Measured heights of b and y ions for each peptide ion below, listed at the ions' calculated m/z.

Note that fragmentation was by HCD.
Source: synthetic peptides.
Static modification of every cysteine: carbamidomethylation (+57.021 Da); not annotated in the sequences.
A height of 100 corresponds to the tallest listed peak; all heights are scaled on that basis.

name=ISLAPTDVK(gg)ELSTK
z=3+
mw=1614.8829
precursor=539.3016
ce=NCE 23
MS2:
1. peak 147.113 I=1 "y1"
2. peak 201.123 I=28 "b2"
3. peak 248.160 I=1 "y2"
4. peak 314.207 I=4 "b3"
5. peak 335.193 I=5 "y3"
6. peak 385.245 I=7 "b4"
7. peak 410.232 I=4 "y6²⁺"
8. peak 448.277 I=3 "y4"
9. peak 459.766 I=5 "y7²⁺"
10. peak 517.280 I=2 "y8²⁺"
11. peak 520.293 I=1 "b9²⁺"
12. peak 577.319 I=6 "y5"
13. peak 616.330 I=100 "y10²⁺"
14. peak 651.849 I=53 "y11²⁺"
15. peak 698.372 I=3 "b7"
16. peak 708.391 I=77 "y12²⁺"
17. peak 735.396 I=1 "b13²⁺"
18. peak 751.907 I=91 "y13²⁺"
19. peak 819.457 I=6 "y6"
20. peak 918.525 I=2 "y7"
21. peak 1033.552 I=2 "y8"
22. peak 1231.653 I=5 "y10"

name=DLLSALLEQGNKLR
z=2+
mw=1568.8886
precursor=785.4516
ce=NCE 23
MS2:
1. peak 175.119 I=30 "y1"
2. peak 229.118 I=28 "b2"
3. peak 288.203 I=22 "y2"
4. peak 342.202 I=19 "b3"
5. peak 429.234 I=12 "b4"
6. peak 500.271 I=25 "b5"
7. peak 587.362 I=50 "y5"
8. peak 613.356 I=54 "b6"
9. peak 614.854 I=37 "y11²⁺"
10. peak 671.396 I=54 "y12²⁺"
11. peak 715.421 I=42 "y6"
12. peak 726.440 I=42 "b7"
13. peak 844.464 I=100 "y7"
14. peak 855.482 I=33 "b8"
15. peak 957.548 I=89 "y8"
16. peak 983.541 I=20 "b9"
17. peak 1070.632 I=55 "y9"
18. peak 1141.669 I=36 "y10"
19. peak 1228.701 I=44 "y11"
20. peak 1395.784 I=23 "b13"

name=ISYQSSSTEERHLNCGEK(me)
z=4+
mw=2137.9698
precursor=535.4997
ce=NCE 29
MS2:
1. peak 161.128 I=1 "y1"
2. peak 201.123 I=14 "b2"
3. peak 492.245 I=4 "b4"
4. peak 507.223 I=4 "y4"
5. peak 520.907 I=4 "y13³⁺"
6. peak 549.918 I=15 "y14³⁺"
7. peak 578.780 I=7 "y9²⁺"
8. peak 579.277 I=5 "b5"
9. peak 592.604 I=8 "y15³⁺"
10. peak 621.266 I=2 "y5"
11. peak 643.301 I=5 "y10²⁺"
12. peak 646.959 I=11 "y16³⁺"
13. peak 675.969 I=15 "y17³⁺"
14. peak 693.825 I=11 "y11²⁺"
15. peak 737.341 I=17 "y12²⁺"
16. peak 780.857 I=22 "y13²⁺"
17. peak 824.373 I=100 "y14²⁺"
18. peak 871.409 I=4 "y7"
19. peak 888.402 I=42 "y15²⁺"

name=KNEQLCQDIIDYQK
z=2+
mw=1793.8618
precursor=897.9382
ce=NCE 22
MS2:
1. peak 147.113 I=13 "y1"
2. peak 243.145 I=11 "b2"
3. peak 275.171 I=24 "y2"
4. peak 372.188 I=6 "b3"
5. peak 438.235 I=100 "y3"
6. peak 500.246 I=5 "b4"
7. peak 553.262 I=53 "y4"
8. peak 613.330 I=28 "b5"
9. peak 666.346 I=23 "y5"
10. peak 679.324 I=10 "b11²⁺"
11. peak 712.348 I=4 "y11²⁺"
12. peak 760.856 I=10 "b12²⁺"
13. peak 773.361 I=12 "b6"
14. peak 779.430 I=38 "y6"
15. peak 824.885 I=16 "b13²⁺"
16. peak 833.891 I=45 "y13²⁺"
17. peak 894.457 I=15 "y7"
18. peak 901.420 I=13 "b7"
19. peak 1016.447 I=34 "b8"
20. peak 1022.515 I=10 "y8"
21. peak 1129.531 I=22 "b9"
22. peak 1182.546 I=34 "y9"
23. peak 1242.615 I=41 "b10"
24. peak 1295.630 I=15 "y10"
25. peak 1357.642 I=59 "b11"
26. peak 1423.689 I=10 "y11"
27. peak 1520.705 I=13 "b12"
28. peak 1552.731 I=3 "y12"
29. peak 1666.774 I=4 "y13"

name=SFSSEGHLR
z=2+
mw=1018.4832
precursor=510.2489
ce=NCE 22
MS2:
1. peak 175.119 I=7 "y1"
2. peak 235.108 I=48 "b2"
3. peak 288.203 I=7 "y2"
4. peak 322.140 I=13 "b3"
5. peak 349.683 I=5 "y6²⁺"
6. peak 393.199 I=64 "y7²⁺"
7. peak 409.172 I=1 "b4"
8. peak 425.262 I=4 "y3"
9. peak 466.733 I=16 "y8²⁺"
10. peak 482.283 I=24 "y4"
11. peak 538.214 I=3 "b5"
12. peak 611.326 I=13 "y5"
13. peak 698.358 I=27 "y6"
14. peak 732.295 I=4 "b7"
15. peak 785.390 I=100 "y7"
16. peak 845.379 I=5 "b8"

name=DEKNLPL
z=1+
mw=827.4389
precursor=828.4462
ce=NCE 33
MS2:
1. peak 229.155 I=46 "y2"
2. peak 245.077 I=9 "b2"
3. peak 342.239 I=8 "y3"
4. peak 373.172 I=35 "b3"
5. peak 487.215 I=91 "b4"
6. peak 584.377 I=5 "y5"
7. peak 600.299 I=100 "b5"
8. peak 697.352 I=5 "b6"
9. peak 713.419 I=3 "y6"

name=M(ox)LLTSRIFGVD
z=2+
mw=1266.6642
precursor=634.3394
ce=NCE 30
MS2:
1. peak 134.045 I=18 "y1"
2. peak 261.127 I=68 "b2"
3. peak 359.699 I=7 "b6²⁺"
4. peak 374.211 I=51 "b3"
5. peak 416.241 I=7 "b7²⁺"
6. peak 504.280 I=7 "y9²⁺"
7. peak 518.286 I=12 "b9²⁺"
8. peak 718.392 I=8 "b6"
9. peak 793.420 I=23 "y7"
10. peak 831.476 I=11 "b7"
11. peak 894.468 I=100 "y8"
12. peak 978.544 I=21 "b8"
13. peak 1007.552 I=96 "y9"
14. peak 1035.566 I=34 "b9"
15. peak 1120.636 I=15 "y10"

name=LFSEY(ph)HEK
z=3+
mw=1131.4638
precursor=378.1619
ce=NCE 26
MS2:
1. peak 147.113 I=8 "y1"
2. peak 207.111 I=18 "y3²⁺"
3. peak 261.160 I=4 "b2"
4. peak 276.155 I=6 "y2"
5. peak 328.626 I=5 "y4²⁺"
6. peak 393.147 I=7 "y5²⁺"
7. peak 413.214 I=8 "y3"
8. peak 436.663 I=100 "y6²⁺"
9. peak 510.197 I=59 "y7²⁺"
10. peak 656.244 I=37 "y4"
11. peak 785.287 I=28 "y5"
12. peak 872.319 I=51 "y6"

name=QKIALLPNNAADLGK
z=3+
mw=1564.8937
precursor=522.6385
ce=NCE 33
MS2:
1. peak 147.113 I=16 "y1"
2. peak 204.134 I=27 "y2"
3. peak 257.161 I=4 "b2"
4. peak 277.687 I=3 "b5²⁺"
5. peak 317.218 I=42 "y3"
6. peak 334.229 I=3 "b6²⁺"
7. peak 370.245 I=8 "b3"
8. peak 382.755 I=1 "b7²⁺"
9. peak 432.245 I=20 "y4"
10. peak 441.282 I=6 "b4"
11. peak 450.233 I=100 "y9²⁺"
12. peak 496.798 I=1 "b9²⁺"
13. peak 503.282 I=47 "y5"
14. peak 506.775 I=7 "y10²⁺"
15. peak 554.366 I=29 "b5"
16. peak 574.320 I=33 "y6"
17. peak 667.450 I=26 "b6"
18. peak 688.362 I=42 "y7"
19. peak 719.425 I=2 "y14²⁺"
20. peak 802.405 I=43 "y8"
21. peak 878.546 I=2 "b8"
22. peak 899.458 I=55 "y9"

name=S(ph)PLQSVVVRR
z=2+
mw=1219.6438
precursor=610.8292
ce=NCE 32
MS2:
1. peak 175.119 I=15 "y1"
2. peak 358.232 I=2 "y6²⁺"
3. peak 378.142 I=2 "b3"
4. peak 422.262 I=9 "y7²⁺"
5. peak 430.288 I=1 "y3"
6. peak 478.804 I=17 "y8²⁺"
7. peak 527.330 I=100 "y9²⁺"
8. peak 529.357 I=4 "y4"
9. peak 628.425 I=2 "y5"
10. peak 715.457 I=8 "y6"
11. peak 843.516 I=15 "y7"